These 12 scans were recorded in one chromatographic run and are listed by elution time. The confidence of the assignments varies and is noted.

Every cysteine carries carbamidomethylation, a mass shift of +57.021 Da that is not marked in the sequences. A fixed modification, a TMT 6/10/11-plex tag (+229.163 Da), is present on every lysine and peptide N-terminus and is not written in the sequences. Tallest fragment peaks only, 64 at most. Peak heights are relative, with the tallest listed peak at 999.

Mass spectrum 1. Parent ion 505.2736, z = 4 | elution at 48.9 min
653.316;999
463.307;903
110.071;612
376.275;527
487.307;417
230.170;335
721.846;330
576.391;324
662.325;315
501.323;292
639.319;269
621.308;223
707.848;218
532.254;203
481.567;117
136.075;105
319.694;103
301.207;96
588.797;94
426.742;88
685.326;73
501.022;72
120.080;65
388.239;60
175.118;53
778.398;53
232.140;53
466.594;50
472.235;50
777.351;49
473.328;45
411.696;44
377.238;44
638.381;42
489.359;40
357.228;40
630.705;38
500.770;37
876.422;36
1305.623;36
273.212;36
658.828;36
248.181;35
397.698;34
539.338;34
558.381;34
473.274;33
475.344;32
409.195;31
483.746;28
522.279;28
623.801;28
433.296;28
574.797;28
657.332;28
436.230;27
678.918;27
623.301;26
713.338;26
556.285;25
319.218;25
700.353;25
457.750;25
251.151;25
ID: FEDGNRN(+0.98)LEHLSK
P(correct): 0.60
Other contenders: FEDGN(+0.98)RNLEHLSK (confidence 0.35)
The fragments leave the site open.
Protein's organism: Felis catus
Ion assignments for the first candidate: b9++ at 653.316 | y2+ at 463.307 | imm(H) at 110.071 | y1+ at 376.275 | whole tag at 230.170 | b10++ at 721.846 | y3+ at 576.391 | b3+ at 621.308 | b7++ at 532.254 | b10+++ at 481.567 | b8++ at 588.797 | precursor-H2O++++ iso1 at 501.022 | imm(F) at 120.080 | y10+++ at 466.594 | b1+ at 377.238 | y4++ at 357.228 | precursor-H2O++++ at 500.770 | b9+ at 1305.623 | y3-H2O+ at 558.381 | b10-NH3++ at 713.338 | internal-HL at 251.151

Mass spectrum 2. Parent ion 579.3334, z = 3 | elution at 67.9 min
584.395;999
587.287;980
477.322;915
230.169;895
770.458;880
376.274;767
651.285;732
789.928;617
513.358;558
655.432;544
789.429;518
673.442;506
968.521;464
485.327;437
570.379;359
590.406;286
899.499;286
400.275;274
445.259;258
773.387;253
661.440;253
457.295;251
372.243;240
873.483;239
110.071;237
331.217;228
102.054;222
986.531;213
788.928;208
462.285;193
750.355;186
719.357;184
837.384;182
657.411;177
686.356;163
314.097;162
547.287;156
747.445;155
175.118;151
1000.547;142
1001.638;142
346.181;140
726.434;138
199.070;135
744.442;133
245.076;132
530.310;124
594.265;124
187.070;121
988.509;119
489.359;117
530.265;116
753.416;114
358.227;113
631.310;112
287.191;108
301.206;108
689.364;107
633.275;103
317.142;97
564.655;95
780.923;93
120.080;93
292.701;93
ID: QVLSSEN(+0.98)SALTK
P(correct): 0.98
Molecular formula: C69[13C]8H132N16[15N]2O26
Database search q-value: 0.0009
Protein's organism: Felis catus
Ion assignments: y2+ at 477.322 | whole tag at 230.169 | y1+ at 376.274 | b3+ at 570.379 | y3+ at 590.406 | y4+ at 661.440 | b2+ at 457.295 | b6+ at 873.483 | imm(E) at 102.054 | b4+ at 657.411 | b5-H2O+ at 726.434 | b5+ at 744.442 | b7+ at 988.509 | b1+ at 358.227 | y3-NH3++ at 287.191

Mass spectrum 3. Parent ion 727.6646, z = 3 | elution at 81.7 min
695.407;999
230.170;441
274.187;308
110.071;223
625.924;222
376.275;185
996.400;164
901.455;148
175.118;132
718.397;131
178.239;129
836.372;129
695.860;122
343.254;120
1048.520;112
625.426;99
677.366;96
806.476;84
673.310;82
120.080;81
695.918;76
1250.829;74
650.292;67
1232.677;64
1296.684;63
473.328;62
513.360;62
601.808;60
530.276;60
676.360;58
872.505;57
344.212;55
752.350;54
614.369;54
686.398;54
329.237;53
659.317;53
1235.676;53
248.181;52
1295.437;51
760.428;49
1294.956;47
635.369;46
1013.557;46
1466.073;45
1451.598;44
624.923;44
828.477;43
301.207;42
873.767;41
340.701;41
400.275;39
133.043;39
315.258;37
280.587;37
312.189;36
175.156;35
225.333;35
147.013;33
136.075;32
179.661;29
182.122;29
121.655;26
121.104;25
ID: NAN(+0.98)SLGGGFHCWTCDVR
P(correct): 0.95
Molecular formula: C89[13C]4H138N27[15N]O29S2
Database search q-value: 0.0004
Protein's organism: Felis catus
Ion assignments: whole tag at 230.170 | y2+ at 274.187 | imm(H) at 110.071 | y7+ at 996.400 | b8+ at 901.455 | y1+ at 175.118 | y6+ at 836.372 | b9+ at 1048.520 | b11++ at 673.310 | imm(F) at 120.080 | y5+ at 650.292 | b3+ at 530.276 | b1+ at 344.212 | y12+ at 1451.598 | imm(C(cam)) at 133.043

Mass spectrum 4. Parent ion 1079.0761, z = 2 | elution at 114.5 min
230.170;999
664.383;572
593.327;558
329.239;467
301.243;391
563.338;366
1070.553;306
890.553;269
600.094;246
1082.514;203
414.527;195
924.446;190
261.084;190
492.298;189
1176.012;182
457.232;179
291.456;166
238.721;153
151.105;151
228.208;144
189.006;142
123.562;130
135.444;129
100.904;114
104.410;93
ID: VYATILNAGTNTDGCK at M+1
P(correct): 0.90
Molecular formula: C87[13C]8H156N22[15N]2O30S
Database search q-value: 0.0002
Protein's organism: Felis catus
Ion assignments: whole tag at 230.170 | b4+ at 664.383 | y3+ at 593.327 | b1+ at 329.239 | a1+ at 301.243 | b3+ at 563.338 | b6+ at 890.553 | b2+ at 492.298

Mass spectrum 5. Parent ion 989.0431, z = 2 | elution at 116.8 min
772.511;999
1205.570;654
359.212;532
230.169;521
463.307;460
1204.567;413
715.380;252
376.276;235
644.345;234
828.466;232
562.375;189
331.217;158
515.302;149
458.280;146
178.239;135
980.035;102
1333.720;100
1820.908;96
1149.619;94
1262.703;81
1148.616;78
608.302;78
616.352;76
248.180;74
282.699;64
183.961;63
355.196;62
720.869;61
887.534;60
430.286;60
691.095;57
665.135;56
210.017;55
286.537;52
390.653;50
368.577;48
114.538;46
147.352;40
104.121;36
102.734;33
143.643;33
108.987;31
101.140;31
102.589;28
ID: EVGEALCTDPLVSK at M+1
P(correct): 0.99
Molecular formula: C80[13C]8H148N18[15N]2O28S
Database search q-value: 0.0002
Protein's organism: Felis catus
Ion assignments: y5+ at 772.511 | b9+ iso1 at 1205.570 | b1+ at 359.212 | whole tag at 230.169 | y2+ at 463.307 | b9+ at 1204.567 | b5+ at 715.380 | y1+ at 376.276 | b4+ at 644.345 | b6+ at 828.466 | y3+ at 562.375 | a1+ at 331.217 | b3+ at 515.302 | b2+ at 458.280 | precursor-NH3++ at 980.035 | y8+ iso1 at 1149.619 | y8+ at 1148.616 | a4+ at 616.352 | y6+ at 887.534 | a2+ at 430.286

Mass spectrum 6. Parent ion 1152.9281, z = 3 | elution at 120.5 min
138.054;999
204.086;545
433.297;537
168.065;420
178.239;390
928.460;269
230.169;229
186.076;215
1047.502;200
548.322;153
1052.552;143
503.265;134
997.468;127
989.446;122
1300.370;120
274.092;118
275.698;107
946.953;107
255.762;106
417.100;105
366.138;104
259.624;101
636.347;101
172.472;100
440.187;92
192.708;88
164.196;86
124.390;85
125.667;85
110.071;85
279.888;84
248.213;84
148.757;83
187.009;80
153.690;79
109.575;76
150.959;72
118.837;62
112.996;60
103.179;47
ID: SGVYYEPACTQTVNHGVLVVGYGNLN(+0.98)GK at M+1
P(correct): 0.60
Other contenders: none of these (confidence 0.40)
Ion assignments: y2+ at 433.297 | b6+ at 928.460 | whole tag at 230.169 | y3+ at 548.322 | y8+ at 1052.552 | b16++ at 997.468 | b4+ at 636.347 | imm(H) at 110.071

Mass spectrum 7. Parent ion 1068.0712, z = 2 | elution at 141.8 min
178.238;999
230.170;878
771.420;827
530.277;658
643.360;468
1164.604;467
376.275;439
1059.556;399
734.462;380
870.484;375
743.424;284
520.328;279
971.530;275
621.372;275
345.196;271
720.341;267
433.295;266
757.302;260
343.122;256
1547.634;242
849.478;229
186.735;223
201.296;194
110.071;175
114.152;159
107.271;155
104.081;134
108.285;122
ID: DGQLQVTWEDLTSGK
P(correct): 0.99
Molecular formula: C88[13C]8H153N21[15N]2O31
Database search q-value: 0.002
Protein's organism: Felis catus
Peptide ends: one end was not made by the enzyme
Ion assignments: whole tag at 230.170 | b5+ at 771.420 | b3+ at 530.277 | b4+ at 643.360 | y8+ at 1164.604 | y1+ at 376.275 | precursor-NH3++ at 1059.556 | y5+ at 734.462 | b6+ at 870.484 | a5+ at 743.424 | y3+ at 520.328 | b7+ at 971.530 | y4+ at 621.372 | b1+ at 345.196 | y2+ at 433.295 | y6+ at 849.478

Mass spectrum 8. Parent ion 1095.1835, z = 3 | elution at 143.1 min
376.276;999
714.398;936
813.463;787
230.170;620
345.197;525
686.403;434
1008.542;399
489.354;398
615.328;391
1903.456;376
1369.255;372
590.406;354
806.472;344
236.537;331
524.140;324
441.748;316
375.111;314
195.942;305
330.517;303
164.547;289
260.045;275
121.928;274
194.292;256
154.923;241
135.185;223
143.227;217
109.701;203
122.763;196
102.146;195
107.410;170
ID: N(+0.98)GVNVVSGPVFDSDYDGCYDSSETLK
P(correct): 0.85
Other contenders: none of these (confidence 0.15)
Molecular formula: C136[13C]8H217N31[15N]2O52S
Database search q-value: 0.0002
Protein's organism: Felis catus
Ion assignments: y1+ at 376.276 | b5+ at 714.398 | b6+ at 813.463 | whole tag at 230.170 | b1+ at 345.197 | a5+ at 686.403 | y7+ at 1008.542 | y2+ at 489.354 | b4+ at 615.328 | y3+ at 590.406 | y5+ at 806.472

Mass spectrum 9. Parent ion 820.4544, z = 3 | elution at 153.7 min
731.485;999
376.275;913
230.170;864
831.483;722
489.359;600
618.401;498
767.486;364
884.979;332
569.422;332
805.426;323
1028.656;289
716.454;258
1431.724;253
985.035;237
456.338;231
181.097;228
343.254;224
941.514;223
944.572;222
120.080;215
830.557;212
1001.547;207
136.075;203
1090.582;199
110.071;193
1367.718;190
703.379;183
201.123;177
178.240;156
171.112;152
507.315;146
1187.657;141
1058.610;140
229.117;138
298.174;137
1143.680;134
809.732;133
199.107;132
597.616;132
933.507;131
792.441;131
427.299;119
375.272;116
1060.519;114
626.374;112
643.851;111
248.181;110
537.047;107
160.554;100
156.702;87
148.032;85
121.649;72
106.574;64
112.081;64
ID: ILLM(+15.99)DLNEEDPTVLELK
P(correct): 0.90
Molecular formula: C104[13C]8H189N21[15N]2O35S
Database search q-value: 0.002
Protein's organism: Felis catus
Ion assignments: y4+ at 731.485 | y1+ at 376.275 | whole tag at 230.170 | b5+ at 831.483 | y2+ at 489.359 | y3+ at 618.401 | b5-CH4SO+ at 767.486 | b3+ at 569.422 | y7+ at 1028.656 | b4+ at 716.454 | b10+ at 1431.724 | b2+ at 456.338 | internal-PT-H2O at 181.097 | b1+ at 343.254 | b6+ at 944.572 | y5+ at 830.557 | b10-CH4SO+ at 1367.718 | internal-TV at 201.123 | internal-PT-CO at 171.112 | b8+ at 1187.657 | b7+ at 1058.610 | internal-DL at 229.117 | internal-PTV at 298.174 | y8+ at 1143.680 | internal-PT at 199.107

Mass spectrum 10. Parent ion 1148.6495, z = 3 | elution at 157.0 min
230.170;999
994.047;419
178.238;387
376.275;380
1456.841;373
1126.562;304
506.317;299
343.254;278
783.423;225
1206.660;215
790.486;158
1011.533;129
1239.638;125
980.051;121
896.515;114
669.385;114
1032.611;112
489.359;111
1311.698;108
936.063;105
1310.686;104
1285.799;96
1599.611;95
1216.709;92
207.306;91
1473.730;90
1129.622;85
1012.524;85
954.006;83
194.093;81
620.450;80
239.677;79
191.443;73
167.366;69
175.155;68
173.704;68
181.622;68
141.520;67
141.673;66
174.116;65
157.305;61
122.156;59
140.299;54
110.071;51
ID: LYYNLDDIAYVGKPLVDIETEALK at M+1
P(correct): 0.99
Molecular formula: C152[13C]12H259N30[15N]3O46
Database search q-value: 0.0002
Protein's organism: Felis catus
Ion assignments: whole tag at 230.170 | b13++ at 994.047 | y1+ at 376.275 | y11+ at 1456.841 | b7+ at 1126.562 | b2+ at 506.317 | b1+ at 343.254 | b4+ at 783.423 | y5+ at 790.486 | b6+ at 1011.533 | b8+ at 1239.638 | b5+ at 896.515 | b3+ at 669.385 | y7+ at 1032.611 | y2+ at 489.359 | b9+ iso1 at 1311.698 | y13++ at 936.063 | b9+ at 1310.686 | y18++ at 1216.709 | b10+ at 1473.730 | y8-H2O+ at 1129.622

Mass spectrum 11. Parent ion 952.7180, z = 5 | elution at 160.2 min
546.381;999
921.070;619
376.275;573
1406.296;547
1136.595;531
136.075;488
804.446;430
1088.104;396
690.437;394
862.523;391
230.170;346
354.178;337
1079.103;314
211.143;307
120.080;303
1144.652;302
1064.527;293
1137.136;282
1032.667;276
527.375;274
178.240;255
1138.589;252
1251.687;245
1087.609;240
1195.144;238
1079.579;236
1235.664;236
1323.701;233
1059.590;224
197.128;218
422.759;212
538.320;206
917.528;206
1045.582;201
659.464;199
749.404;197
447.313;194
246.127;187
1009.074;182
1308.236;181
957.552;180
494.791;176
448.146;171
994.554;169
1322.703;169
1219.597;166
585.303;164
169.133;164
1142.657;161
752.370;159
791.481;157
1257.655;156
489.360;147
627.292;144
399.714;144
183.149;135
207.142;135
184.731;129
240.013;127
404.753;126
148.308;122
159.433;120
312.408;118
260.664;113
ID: LALYTACGGVSPQQCLPVLLDVGTN(+0.98)NEELLRDPLYIGLK
P(correct): 0.35
Other contenders: LALYTACGGVSPQQCLPVLLDVGTNN(+0.98)EELLRDPLYIGLK (confidence 0.35); LALYTACGGVSPQQCLPVLLDVGTNNEELLRDPLYIGLK at M+1 (confidence 0.25)
Protein's organism: Felis catus
Ion assignments for the first candidate: y3+ at 546.381 | y1+ at 376.275 | y23++ at 1406.296 | b9+ at 1136.595 | imm(Y) at 136.075 | y17++ at 1088.104 | b4+ at 690.437 | b6+ at 862.523 | whole tag at 230.170 | internal-PQQ at 354.178 | y17-H2O++ at 1079.103 | internal-LP at 211.143 | y7+ at 1032.667 | b3+ at 527.375 | y20++ at 1251.687 | y19++ at 1195.144 | b8+ at 1079.579 | b10+ at 1235.664 | y34+++ at 1323.701 | y16++ at 1059.590 | internal-PV at 197.128 | internal-PVLLD at 538.320 | y4+ at 659.464 | y15++ at 1009.074 | y21++ at 1308.236 | b11+ at 1322.703 | internal-PV-CO at 169.133 | b5+ at 791.481 | y2+ at 489.360 | internal-PQQCL at 627.292 | internal-LP-CO at 183.149

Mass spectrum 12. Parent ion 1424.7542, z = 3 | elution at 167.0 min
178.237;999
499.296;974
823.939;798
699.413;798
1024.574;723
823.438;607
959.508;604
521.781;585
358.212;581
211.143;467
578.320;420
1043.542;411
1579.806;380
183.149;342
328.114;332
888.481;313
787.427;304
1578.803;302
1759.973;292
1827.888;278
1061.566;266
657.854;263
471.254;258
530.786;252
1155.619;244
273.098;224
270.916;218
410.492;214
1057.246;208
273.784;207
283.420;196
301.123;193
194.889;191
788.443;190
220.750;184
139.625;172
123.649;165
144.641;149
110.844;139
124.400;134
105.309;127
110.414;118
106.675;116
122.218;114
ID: AWQTATATLSASNLIYPIFVTDVPDDVQPIDSLPGVAR at M+1
P(correct): 0.60
Other contenders: none of these (confidence 0.40)
Ion assignments: y5+ at 499.296 | y7+ at 699.413 | y10+ at 1024.574 | b7+ at 959.508 | internal-PIF at 358.212 | y15+ iso1 at 1579.806 | internal-PDD at 328.114 | b6+ at 888.481 | b5+ at 787.427 | y15+ at 1578.803

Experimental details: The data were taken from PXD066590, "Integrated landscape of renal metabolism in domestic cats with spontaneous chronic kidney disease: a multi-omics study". The sample was prepared from Felis catus. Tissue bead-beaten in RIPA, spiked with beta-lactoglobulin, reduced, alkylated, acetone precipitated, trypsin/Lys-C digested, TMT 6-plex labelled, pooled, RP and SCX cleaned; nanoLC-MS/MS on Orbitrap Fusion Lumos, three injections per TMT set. Conditions of this sample: material: kidney cortex. Digestion of the proteins employed trypsin. Which instrument? Orbitrap Fusion Lumos.